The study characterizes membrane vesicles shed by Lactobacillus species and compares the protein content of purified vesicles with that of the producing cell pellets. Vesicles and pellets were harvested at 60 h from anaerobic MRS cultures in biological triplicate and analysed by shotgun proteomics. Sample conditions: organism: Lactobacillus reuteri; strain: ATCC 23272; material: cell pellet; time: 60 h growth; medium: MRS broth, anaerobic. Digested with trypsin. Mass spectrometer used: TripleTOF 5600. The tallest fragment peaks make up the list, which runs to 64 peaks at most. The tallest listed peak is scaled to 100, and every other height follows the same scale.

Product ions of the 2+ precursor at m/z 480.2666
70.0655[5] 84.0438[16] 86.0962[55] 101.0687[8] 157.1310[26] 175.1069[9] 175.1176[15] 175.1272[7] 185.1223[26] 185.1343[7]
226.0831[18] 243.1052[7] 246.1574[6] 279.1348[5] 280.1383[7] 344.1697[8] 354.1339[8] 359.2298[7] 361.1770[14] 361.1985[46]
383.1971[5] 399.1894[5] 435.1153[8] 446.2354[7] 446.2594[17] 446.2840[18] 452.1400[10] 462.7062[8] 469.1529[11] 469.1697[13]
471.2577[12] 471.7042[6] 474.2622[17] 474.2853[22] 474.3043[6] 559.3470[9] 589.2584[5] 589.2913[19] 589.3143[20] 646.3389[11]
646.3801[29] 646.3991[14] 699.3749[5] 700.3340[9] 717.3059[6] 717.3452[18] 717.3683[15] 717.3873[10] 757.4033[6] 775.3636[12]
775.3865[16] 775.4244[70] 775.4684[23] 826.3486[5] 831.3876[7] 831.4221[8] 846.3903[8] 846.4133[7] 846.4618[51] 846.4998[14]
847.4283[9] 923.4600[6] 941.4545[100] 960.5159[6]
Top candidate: IAESLSIAR (low); alternatively IAESISIAR (low)
Precursor neutral mass: 958.519 Da
What each peak is, assuming the first:
775.42 → y(7)
86.10 → Imm-L/I
846.46 → y(8)
646.38 → y(6)
157.13 → a(2)
446.28 → y(4)
84.04 → Imm-E-H2O
175.12 → y(1)
471.26 → p-H2O²⁺
559.35 → y(5)
185.13 → b(2)
359.23 → y(3)
757.40 → y(7)-H2O
246.16 → y(2)
383.20 → b(4)-H2O